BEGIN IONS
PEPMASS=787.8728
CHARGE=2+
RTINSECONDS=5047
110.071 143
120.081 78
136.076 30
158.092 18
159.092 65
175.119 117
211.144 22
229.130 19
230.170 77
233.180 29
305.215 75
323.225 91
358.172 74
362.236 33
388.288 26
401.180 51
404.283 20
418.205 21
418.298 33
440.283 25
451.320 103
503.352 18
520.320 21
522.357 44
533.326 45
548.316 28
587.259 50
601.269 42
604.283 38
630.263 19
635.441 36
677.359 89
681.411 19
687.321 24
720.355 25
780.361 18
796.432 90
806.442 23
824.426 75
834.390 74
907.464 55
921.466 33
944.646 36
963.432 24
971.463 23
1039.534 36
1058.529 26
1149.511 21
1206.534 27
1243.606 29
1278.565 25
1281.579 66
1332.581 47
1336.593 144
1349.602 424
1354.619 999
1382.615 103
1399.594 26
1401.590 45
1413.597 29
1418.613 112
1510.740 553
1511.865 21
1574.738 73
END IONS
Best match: [TMTpro]-GWEFM[Oxidation]WNER
ID confidence: 0.99
Also possible: none
Modified residues: a TMTpro tag on the N-terminus and oxidation on M5
Calculated mass: 1573.7308 Da
Intensity explained: 25%
Bond coverage: 7 of 8
Peak identities: 175.119 (y1 +R) | 418.205 (y3 +NE) | 604.283 (y4 +W) | 362.236 (b1 +[TMTpro]-G) | 548.316 (b2 +W) | 677.359 (b3 +E) | 824.426 (b4 +F) | 971.463 (b5 +M[Oxidation]) | 158.092 (y1-NH3) | 401.180 (y3-NH3) | 587.259 (y4-NH3) | 687.321 (y5-CH4SO) | 834.390 (y6-CH4SO) | 963.432 (y7-CH4SO) | 1149.511 (y8-CH4SO) | 907.464 (b5-CH4SO) | 1382.615 (b8-H2O) | 520.320 (a2) | 796.432 (a4) | 1574.738 (prec) | 120.081 (F immonium) | 159.092 (W immonium) | 305.215 (cleaved tag)

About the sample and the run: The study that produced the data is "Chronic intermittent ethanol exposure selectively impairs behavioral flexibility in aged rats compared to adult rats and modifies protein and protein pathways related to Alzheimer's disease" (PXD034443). The sample derives from Rattus norvegicus. Conditions of this sample: material: hippocampus; time: young adult (8 weeks old at start); tmt mix: ethanol gavage and water gavage rats; fraction: 6. Digestion of the proteins employed trypsin. The instrument used was Q Exactive HF.